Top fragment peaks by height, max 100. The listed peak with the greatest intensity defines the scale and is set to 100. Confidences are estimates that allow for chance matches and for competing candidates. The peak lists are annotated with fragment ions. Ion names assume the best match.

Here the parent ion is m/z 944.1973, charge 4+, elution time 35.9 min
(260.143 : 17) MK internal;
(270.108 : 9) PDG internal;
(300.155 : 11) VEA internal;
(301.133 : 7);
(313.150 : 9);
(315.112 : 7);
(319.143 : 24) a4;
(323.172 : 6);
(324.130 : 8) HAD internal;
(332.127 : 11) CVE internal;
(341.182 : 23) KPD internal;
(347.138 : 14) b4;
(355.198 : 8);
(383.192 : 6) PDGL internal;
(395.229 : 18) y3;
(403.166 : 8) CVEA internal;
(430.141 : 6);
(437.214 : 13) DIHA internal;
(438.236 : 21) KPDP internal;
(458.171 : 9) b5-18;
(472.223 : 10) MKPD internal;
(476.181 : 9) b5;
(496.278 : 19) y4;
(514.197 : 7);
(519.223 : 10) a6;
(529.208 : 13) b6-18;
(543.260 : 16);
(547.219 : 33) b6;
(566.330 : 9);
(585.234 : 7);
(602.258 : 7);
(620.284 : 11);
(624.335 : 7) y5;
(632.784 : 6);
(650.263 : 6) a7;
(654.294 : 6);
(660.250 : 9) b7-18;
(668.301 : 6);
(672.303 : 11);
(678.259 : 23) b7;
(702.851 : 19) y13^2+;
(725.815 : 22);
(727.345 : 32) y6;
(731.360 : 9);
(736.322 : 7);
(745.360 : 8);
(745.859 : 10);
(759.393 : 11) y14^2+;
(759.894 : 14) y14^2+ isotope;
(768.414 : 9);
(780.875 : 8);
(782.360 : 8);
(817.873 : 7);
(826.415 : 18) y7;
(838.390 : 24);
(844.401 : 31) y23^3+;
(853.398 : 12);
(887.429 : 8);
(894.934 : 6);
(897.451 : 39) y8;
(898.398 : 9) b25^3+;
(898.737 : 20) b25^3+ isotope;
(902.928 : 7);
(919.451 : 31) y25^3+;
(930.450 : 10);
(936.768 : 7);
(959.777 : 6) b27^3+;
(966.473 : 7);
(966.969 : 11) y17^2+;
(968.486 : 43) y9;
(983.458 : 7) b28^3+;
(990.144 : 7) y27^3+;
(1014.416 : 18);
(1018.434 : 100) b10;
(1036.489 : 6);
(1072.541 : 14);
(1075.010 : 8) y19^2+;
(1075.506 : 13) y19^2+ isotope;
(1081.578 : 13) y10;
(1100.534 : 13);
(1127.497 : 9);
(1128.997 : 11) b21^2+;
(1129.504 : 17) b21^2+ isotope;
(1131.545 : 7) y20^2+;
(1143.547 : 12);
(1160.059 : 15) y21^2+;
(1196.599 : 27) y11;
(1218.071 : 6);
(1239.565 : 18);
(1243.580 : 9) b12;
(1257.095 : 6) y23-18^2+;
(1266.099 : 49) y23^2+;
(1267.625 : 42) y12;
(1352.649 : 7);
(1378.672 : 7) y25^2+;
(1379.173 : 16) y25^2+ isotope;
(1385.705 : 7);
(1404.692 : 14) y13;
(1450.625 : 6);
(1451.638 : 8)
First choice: GSCVEAMKPDPKPDGLSEHYDIHADIAAVCQTFTK [very high]
Modified residues: none; Elemental formula: C163H253N43O54S3; Error: +1.7 ppm; Bonds covered: 23 of 34; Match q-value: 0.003

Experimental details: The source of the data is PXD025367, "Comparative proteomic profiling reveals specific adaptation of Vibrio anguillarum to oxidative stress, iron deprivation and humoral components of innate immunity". Sample details: organism: Vibrio anguillarum. Proteins were subjected to digestion with trypsin. Measured on Q Exactive (HCD).